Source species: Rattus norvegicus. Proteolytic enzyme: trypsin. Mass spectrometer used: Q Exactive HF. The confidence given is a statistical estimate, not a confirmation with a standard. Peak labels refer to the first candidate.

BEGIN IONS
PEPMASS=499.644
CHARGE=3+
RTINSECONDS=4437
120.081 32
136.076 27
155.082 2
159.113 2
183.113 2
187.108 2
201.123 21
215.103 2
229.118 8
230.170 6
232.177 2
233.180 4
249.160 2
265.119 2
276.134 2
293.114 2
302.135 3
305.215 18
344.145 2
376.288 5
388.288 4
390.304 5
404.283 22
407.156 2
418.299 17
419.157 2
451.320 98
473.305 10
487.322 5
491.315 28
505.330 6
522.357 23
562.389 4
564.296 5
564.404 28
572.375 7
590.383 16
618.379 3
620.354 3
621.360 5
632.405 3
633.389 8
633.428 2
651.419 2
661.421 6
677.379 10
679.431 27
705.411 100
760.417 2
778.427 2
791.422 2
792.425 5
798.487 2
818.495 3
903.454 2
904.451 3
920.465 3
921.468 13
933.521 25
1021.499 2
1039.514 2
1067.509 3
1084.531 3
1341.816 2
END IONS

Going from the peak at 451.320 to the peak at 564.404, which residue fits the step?
That is a gap of 113.084, so it matches leucine or isoleucine (L/I) (residue mass 113.084).

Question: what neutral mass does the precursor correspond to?
Neutral mass = 3 × (m/z − 1.00728) = 1495.910 Da.

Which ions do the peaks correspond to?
{"705.411": "b4", "451.320": "y1", "564.404": "y2", "491.315": "b2", "679.431": "y3", "933.521": "b6", "404.283": "b1", "201.123": "int DI-CO", "305.215": "whole tag", "590.383": "b3", "473.305": "b2-H2O", "229.118": "int DI", "572.375": "b3-H2O", "661.421": "y3-H2O", "376.288": "a1", "562.389": "a3", "818.495": "b5", "302.135": "int SVD", "344.145": "int DID", "215.103": "int VD", "159.113": "int SV-CO", "187.108": "int SV"}

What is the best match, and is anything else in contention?
1) [TMTpro]-VSVDIDLK[TMTpro]	almost certain, 99%

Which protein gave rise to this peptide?
Vacuolar protein sorting 13 homolog C (Vps13c, A0A8I5ZMR7), residues 1214 to 1221.

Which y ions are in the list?
y1, y2 and y3.

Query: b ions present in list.
b1, b2, b3, b4, b5 and b6.

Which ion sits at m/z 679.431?
Assignment for m/z 679.431: y3, i.e. the last 3 residues (DLK), charge 1+.